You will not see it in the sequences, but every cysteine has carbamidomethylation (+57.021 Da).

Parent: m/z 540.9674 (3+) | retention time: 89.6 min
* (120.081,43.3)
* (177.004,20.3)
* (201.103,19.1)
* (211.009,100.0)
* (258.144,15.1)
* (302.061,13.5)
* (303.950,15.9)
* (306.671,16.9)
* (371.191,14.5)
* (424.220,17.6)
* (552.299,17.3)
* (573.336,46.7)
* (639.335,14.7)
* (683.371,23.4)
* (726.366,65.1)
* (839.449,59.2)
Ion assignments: 258.144 y2-H2O, 371.191 b3, 552.299 y4, 639.335 y5, 683.371 b6, 726.366 y6, 839.449 y7
Candidate: LEQLQAVLSSYLEK (0.90)
Molecular formula: C73H121N17O24
Share of listed intensity explained: 42%
From protein: WD repeat-containing protein 18 (Wdr18, Q4VBE8)
Residues: 376-389
Species: Mus musculus
Stretches of unproven order: L1-Q3, L4-A6, Y11-K14

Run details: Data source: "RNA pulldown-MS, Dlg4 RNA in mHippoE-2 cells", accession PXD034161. Organism of origin: Mus musculus. Conditions of this sample: strain: mHippoE-2; material: hippocampal cell line lysate; extract: RNA pulldown, streptavidin-agarose, biotin elution. Protein digestion was performed with trypsin. Analysis was carried out on Q Exactive HF.